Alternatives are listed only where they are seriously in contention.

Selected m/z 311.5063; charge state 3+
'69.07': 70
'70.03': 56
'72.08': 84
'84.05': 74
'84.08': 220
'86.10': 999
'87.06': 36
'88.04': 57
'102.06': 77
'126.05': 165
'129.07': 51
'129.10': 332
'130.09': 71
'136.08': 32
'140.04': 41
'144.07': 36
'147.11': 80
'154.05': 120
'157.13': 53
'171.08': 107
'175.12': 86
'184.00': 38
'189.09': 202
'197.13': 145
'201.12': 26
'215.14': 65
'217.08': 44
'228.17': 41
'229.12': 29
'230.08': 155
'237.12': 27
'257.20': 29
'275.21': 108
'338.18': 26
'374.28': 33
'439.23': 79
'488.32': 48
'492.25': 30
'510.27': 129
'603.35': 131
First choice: SEIDNVKK
Posterior probability: 99%
Modified residues: none; Elemental formula: C39H69N11O15; Bond coverage: 6 of 7; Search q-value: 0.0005; Measured neutral mass: 931.497 Da; Order taken from the database: S1-E2
Interpreted peaks:
y1 147.11
y2 275.21
y3 374.28
y4 488.32
y5 603.35
b2 217.08
y1-H2O 129.10
y1-NH3 130.09
y2-H2O 257.20
a2 189.09
ID-CO internal 201.12
VK internal 228.17
ID internal 229.12
DN internal 230.08
Imm-V 72.08
Imm-E-H2O 84.05
Imm-K-NH3 84.08
Imm-L/I 86.10
Imm-N 87.06
Imm-D 88.04
Imm-E 102.06

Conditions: Source species: Homo sapiens. Cleavage enzyme: trypsin. Acquisition instrument: LTQ Orbitrap Velos.